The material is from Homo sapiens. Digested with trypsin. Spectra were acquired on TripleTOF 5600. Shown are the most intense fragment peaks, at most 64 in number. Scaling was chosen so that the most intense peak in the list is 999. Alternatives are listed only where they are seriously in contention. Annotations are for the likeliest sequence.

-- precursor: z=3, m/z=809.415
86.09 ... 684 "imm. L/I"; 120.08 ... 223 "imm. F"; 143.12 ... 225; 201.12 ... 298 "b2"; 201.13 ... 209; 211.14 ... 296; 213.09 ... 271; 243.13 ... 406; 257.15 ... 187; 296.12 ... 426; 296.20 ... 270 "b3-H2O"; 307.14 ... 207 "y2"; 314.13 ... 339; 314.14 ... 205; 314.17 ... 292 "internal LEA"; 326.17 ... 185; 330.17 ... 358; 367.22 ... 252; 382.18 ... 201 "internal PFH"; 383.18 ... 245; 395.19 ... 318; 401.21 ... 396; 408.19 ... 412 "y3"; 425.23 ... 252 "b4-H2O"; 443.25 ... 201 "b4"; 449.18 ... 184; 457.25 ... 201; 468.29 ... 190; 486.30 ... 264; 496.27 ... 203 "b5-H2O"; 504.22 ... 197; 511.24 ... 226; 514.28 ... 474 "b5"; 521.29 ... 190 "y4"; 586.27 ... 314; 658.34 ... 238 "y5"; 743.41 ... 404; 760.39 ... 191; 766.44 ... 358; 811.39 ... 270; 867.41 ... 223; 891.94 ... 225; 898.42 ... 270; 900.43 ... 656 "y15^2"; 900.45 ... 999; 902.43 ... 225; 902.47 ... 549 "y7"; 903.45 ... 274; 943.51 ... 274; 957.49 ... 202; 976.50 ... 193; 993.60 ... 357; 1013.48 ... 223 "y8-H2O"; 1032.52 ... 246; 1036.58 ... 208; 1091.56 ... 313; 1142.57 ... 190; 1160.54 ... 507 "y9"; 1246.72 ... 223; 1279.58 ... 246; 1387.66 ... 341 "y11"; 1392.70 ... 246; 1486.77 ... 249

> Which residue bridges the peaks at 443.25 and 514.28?
Subtraction gives 71.03, which matches the residue mass of alanine (A) (71.04).

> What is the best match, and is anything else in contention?
LSLEAIPDTVNLEEPFHITC[+57.0215]K
P(correct): 0.99
Runners-up: none

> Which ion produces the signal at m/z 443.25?
mz=443.25; ion=b4; description=the first 4 residues (LSLE), charge 1+

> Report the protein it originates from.
Trafficking protein particle complex subunit 13 (TRAPPC13, A5PLN9), residues 308 to 328.